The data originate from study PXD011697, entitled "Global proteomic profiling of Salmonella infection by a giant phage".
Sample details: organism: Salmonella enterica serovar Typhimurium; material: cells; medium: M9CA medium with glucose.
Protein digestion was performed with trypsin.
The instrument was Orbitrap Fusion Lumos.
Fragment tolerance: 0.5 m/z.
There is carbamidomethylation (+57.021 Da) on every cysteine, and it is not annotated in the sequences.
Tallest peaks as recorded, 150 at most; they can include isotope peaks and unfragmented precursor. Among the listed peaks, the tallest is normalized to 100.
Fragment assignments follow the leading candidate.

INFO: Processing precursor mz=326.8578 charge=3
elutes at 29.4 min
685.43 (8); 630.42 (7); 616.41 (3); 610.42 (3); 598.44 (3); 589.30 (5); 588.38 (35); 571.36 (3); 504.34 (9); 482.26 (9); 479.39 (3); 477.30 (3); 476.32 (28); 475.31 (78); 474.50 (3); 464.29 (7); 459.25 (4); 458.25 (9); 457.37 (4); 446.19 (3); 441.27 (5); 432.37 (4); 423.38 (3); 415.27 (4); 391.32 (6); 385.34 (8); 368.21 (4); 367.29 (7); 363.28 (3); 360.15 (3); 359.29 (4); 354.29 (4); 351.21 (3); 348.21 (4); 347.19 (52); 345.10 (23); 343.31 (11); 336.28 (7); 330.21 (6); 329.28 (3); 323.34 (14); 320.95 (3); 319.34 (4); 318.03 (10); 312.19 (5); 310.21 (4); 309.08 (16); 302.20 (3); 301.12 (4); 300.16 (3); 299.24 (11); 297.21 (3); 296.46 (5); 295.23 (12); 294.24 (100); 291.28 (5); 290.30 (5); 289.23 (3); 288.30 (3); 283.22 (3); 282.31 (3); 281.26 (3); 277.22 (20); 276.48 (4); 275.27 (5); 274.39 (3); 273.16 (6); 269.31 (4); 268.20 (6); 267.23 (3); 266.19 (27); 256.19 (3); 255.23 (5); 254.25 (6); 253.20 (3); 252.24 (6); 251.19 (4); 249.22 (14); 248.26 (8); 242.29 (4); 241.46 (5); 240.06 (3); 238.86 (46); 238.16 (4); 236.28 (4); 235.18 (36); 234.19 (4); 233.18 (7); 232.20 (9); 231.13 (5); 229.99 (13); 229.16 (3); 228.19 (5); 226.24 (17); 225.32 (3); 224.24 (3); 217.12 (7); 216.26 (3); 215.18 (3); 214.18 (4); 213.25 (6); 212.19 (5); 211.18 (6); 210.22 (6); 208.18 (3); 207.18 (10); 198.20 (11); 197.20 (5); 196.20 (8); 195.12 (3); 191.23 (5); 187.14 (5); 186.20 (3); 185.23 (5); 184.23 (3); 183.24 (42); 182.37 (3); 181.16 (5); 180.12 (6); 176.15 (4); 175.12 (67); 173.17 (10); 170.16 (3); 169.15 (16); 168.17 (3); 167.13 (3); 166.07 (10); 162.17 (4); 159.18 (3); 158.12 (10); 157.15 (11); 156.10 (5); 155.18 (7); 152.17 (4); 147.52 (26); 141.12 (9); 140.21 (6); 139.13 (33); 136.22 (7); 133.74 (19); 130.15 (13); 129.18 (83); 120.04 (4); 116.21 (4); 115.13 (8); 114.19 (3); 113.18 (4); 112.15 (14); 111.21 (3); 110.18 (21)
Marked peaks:
b2: 294.24
a1: 129.18
y4: 475.31
y1: 175.12
y3: 347.19
y5: 588.38
y4 isotope: 476.32
a2: 266.19
imm. H: 110.18
y1-H2O: 157.15
y6^2: 343.31
y4-NH3: 458.25
b4: 504.34
b3^2: 196.20
y6: 685.43
y5 isotope: 589.30
y4-NH3 isotope: 459.25
Match: RHPLKGDR (high)
PTMs: none; Theoretical neutral mass: 977.5519 Da; Mass error: -0.3 ppm; Matched intensity: 38%; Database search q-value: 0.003; Measured neutral mass: 977.552 Da; Stretches of unproven order: R1-H2, G6-D7